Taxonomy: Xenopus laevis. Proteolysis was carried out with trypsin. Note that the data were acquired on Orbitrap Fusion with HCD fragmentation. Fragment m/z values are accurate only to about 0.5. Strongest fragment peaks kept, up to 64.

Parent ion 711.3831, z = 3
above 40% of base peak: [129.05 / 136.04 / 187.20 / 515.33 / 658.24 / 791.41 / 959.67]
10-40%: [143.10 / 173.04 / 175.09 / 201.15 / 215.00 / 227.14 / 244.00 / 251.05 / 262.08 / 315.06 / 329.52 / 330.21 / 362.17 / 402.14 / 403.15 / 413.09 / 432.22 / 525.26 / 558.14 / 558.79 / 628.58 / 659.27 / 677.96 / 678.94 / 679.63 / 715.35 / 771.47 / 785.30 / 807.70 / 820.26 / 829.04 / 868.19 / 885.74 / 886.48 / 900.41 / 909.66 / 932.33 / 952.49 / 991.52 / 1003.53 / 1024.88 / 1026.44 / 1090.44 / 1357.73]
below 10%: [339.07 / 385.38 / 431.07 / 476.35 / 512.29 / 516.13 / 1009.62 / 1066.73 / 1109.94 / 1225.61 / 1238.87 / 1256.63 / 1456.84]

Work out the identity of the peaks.
mz,ion
173.04,y3(2+)
175.09,y1
187.20,a2
215.00,b2
362.17,b3
432.22,y4
476.35,b4
658.24,y6
659.27,y6+i
677.96,y18(3+)
679.63,y12(2+)
771.47,y7
785.30,y14(2+)
829.04,y15(2+)
885.74,y16(2+) or b16-18(2+)
900.41,y8
959.67,y17(2+)
1256.63,y11
1357.73,y12

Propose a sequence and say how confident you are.
TLFNSIVTNNKEIPESAVR (prob. 99%)